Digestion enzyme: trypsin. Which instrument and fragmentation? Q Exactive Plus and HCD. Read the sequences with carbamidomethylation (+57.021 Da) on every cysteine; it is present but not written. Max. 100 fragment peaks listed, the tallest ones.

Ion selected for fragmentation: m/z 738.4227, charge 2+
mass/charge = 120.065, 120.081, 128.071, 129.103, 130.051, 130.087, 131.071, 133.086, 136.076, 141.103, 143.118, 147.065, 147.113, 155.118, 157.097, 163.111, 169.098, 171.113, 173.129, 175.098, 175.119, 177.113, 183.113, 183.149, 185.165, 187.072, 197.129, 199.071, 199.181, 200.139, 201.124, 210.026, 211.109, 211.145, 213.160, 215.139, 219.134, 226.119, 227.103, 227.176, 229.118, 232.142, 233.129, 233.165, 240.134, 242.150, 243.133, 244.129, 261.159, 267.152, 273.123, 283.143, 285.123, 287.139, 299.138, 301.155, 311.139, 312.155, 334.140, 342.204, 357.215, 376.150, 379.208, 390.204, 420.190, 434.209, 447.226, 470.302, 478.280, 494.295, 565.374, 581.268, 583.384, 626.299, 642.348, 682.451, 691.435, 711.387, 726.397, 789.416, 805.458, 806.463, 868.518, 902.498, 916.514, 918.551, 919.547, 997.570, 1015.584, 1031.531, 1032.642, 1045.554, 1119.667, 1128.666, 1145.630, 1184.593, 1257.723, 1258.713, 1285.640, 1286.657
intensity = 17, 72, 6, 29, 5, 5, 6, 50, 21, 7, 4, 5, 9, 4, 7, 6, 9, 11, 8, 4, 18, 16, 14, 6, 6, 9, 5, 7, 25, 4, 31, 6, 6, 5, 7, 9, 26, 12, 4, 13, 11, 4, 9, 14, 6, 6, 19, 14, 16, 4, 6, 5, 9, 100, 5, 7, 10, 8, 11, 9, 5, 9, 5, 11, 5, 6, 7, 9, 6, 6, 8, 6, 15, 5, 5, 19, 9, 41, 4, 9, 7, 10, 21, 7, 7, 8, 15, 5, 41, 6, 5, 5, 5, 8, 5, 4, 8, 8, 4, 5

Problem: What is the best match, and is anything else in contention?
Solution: LLDKLVGEFLEVT
Assignment confidence: firm, 99%

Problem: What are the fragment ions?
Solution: y1+ at 120.07 | imm F at 120.08 | a2+ at 199.18 | y2-H2O+ at 201.12 | y2+ at 219.13 | b2+ at 227.18 | GEF internal at 334.14 | b3+ at 342.20 | LDK internal at 357.22 | EFL internal at 390.20 | GEFL internal at 447.23 | b4+ at 470.30 | b5-H2O+ at 565.37 | b5+ at 583.38 | b6+ at 682.45 | b8+ at 868.52 | b9-H2O+ at 997.57 | b9+ at 1015.58 | b10+ at 1128.67 | b11+ at 1257.72

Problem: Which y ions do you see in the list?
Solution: y1 and y2.

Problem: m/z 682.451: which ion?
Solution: The identity of the m/z 682.451 peak is b6+: the first 6 residues (LLDKLV), charge 1+.

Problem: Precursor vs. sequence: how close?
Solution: The error is +1.7 ppm relative to the theoretical m/z of 738.4214.

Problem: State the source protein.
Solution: Lysine--tRNA ligase (KARS1, Q15046), residues 443 to 455.